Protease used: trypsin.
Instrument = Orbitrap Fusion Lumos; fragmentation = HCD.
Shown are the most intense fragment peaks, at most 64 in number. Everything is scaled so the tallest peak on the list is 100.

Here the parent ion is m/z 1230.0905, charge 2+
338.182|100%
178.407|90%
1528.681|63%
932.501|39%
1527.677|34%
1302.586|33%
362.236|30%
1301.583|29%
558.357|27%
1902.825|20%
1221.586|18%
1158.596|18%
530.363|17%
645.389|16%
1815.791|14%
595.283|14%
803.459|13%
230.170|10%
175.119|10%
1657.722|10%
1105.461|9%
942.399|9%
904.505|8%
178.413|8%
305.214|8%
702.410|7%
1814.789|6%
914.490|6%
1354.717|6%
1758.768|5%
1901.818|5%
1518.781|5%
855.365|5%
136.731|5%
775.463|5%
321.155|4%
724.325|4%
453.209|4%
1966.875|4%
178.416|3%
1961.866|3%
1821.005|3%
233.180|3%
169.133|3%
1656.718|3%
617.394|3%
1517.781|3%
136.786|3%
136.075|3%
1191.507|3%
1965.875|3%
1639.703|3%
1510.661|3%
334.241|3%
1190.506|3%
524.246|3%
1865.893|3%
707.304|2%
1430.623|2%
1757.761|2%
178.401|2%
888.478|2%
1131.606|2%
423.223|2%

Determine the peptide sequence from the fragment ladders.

The precursor at m/z 1230.0905 with charge 2+ has a neutral mass of 2458.166 Da.

y series read C-terminus first; origin at water plus a proton (19.018):
y1 175.119: +156.101 = R
y2 338.182: +163.063 = Y
y3 453.209: +115.027 = D
y4 524.246: +71.037 = A
y5 595.283: +71.037 = A
y6 724.325: +129.042 = E
y7 855.365: +131.040 = M
y8 942.399: +87.034 = S
y9 1105.461: +163.062 = Y
y11 1301.583: +196.122 = possibly P + V (order not shown)
y12 1430.623: +129.040 = E
y13 1527.677: +97.054 = P
y14 1656.718: +129.041 = E
y15 1757.761: +101.043 = T
y16 1814.789: +57.028 = G
y17 1901.818: +87.029 = S
The whole peptide (MH+) lies 557.36 above the last y ion, matching possibly P + R, after taking off the terminal +304.21 (order not shown)

b series, read from the N-terminus, beginning at a proton (1.007):
b1 362.236: +361.229 = G with the terminal +304.21
b3 558.357: +196.121 = possibly P + V (order not shown)
b4 645.389: +87.032 = S
b5 702.410: +57.021 = G
b6 803.459: +101.049 = T
b7 932.501: +129.042 = E
b9 1158.596: +226.095 = possibly E + P (order not shown)
b11 1354.717: +196.121 = possibly P + V (order not shown)
b12 1517.781: +163.064 = Y

Result: [TMTpro]-G{196.121}SGTEPE{196.121}YSMEAADYR, incomplete where a mass is shown.

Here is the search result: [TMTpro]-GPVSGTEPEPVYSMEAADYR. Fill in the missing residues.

196.121 = PV (calculated 196.121)
196.121 = PV (calculated 196.121)
Its calculated mass is 2458.165 Da, and the precursor gives 2458.166.

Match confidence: firm, 99%
Fragment matches:
175.119,y1
338.182,y2
453.209,y3
524.246,y4
595.283,y5
724.325,y6
855.365,y7
942.399,y8
1105.461,y9
1301.583,y11
1430.623,y12
1527.677,y13
1656.718,y14
1757.761,y15
1814.789,y16
1901.818,y17
362.236,b1
558.357,b3
645.389,b4
702.410,b5
803.459,b6
932.501,b7
1158.596,b9
1354.717,b11
1517.781,b12
321.155,y2-NH3
707.304,y6-NH3
1510.661,y13-NH3
1639.703,y14-NH3
914.490,b7-H2O
334.241,a1
530.363,a3
617.394,a4
775.463,a6
904.505,a7
1221.586,prec-NH3^2+
423.223,int(PEPV)
136.075,immonium Y
305.214,cleaved tag
1302.586,y11 iso1
1518.781,b12 iso1
1528.681,y13 iso1